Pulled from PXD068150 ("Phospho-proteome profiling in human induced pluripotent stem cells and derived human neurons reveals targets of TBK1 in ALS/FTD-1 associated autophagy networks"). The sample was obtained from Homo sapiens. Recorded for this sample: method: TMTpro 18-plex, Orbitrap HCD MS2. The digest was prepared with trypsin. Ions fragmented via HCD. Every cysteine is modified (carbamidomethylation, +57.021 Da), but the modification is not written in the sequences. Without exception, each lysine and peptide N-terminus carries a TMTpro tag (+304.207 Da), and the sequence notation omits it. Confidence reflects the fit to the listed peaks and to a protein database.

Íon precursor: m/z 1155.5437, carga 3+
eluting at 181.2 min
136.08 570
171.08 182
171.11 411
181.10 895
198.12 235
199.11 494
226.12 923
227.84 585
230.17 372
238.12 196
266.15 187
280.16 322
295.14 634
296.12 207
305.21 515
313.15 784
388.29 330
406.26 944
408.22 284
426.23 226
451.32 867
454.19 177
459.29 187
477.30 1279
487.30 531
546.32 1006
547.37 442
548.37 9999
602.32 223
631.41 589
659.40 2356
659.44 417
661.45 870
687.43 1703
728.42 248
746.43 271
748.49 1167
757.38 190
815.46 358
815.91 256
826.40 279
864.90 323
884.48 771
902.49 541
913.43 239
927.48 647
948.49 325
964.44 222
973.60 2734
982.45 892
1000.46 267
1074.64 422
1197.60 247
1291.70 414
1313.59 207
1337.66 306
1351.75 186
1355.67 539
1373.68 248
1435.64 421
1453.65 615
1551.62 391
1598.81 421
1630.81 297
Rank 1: TAS(ph)ISS(ph)SPSEGTPTVGSYGCTPQSLPK - 60% or TAS(ph)ISSS(ph)PSEGTPTVGSYGCTPQSLPK - 30%
The fragments leave the site open.
Protein match: La-related protein 1 (LARP1, Q6PKG0)
Residues: 845-871
Species: Homo sapiens
Ion assignments for the leading candidate: 136.08 [immonium Y], 171.11 [TP-CO internal], 181.10 [TP-H2O internal], 198.12 [PQ-CO internal], 199.11 [TP internal], 226.12 [PQ internal], 295.14 [PQS-H2O internal], 305.21 [intact tag], 313.15 [PQS internal], 406.26 [b1], 426.23 [PQSL internal], 451.32 [y1], 459.29 [b2-H2O], 477.30 [b2], 487.30 [y6++], 546.32 [b3-H3PO4], 548.37 [y2], 659.40 [b4-H3PO4], 661.45 [y3], 746.43 [b5-H3PO4], 748.49 [y4], 757.38 [b4], 826.40 [b5-H2O], 913.43 [b6-H3PO4], 948.49 [y15++], 973.60 [y6], 1000.46 [b7-H3PO4], 1074.64 [y7], 1291.70 [y9], 1313.59 [b10-H3PO4], 1551.62 [b12-H2O], 1598.81 [y12]